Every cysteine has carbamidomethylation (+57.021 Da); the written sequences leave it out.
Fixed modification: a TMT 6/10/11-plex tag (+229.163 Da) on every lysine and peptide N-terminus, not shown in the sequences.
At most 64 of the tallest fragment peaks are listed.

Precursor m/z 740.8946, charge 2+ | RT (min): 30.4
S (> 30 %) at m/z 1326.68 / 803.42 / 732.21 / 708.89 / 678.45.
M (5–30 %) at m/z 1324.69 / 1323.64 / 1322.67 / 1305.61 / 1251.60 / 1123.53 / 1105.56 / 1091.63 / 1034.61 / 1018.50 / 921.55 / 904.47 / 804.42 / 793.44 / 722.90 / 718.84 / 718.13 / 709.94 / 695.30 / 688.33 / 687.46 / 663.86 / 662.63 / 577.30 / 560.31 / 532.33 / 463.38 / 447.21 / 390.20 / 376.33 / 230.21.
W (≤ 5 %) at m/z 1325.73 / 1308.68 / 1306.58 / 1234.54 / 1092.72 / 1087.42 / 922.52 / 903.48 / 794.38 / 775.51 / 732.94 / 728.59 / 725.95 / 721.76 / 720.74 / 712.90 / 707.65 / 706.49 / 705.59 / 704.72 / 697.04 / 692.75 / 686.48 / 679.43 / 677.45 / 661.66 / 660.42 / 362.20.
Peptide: CGIQDTNSK [99%]
Modified residues: only the fixed ones; Elemental formula: C55[13C]8H107N15[15N]2O21S; Mass error: -0.7 ppm; Explained intensity: 58%; Bond coverage: 8 of 8; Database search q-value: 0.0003; From protein: Programmed cell death 1 ligand 1 (CD274, Q9NZQ7); Organism: Homo sapiens; Neutral mass: 1479.775 Da
Fragment annotation:
376.33	y1
463.38	y2
577.30	y3
678.45	y4
793.44	y5
921.55	y6
1034.61	y7
1091.63	y8
390.20	b1
447.21	b2
560.31	b3
803.42	b5
904.47	b6
1018.50	b7
1105.56	b8
903.48	y6-H2O
1087.42	b8-H2O
362.20	a1
532.33	a3
732.21	precursor-H2O++
679.43	y4 isotope
794.38	y5 isotope
804.42	b5 isotope
922.52	y6 isotope
1092.72	y8 isotope

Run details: Organism: Homo sapiens. Experimental condition: fraction: 18. Proteolysis: trypsin. Recorded with CID fragmentation (instrument: Orbitrap Fusion Lumos). Fragments were measured at unit resolution, so match them within 0.5 m/z.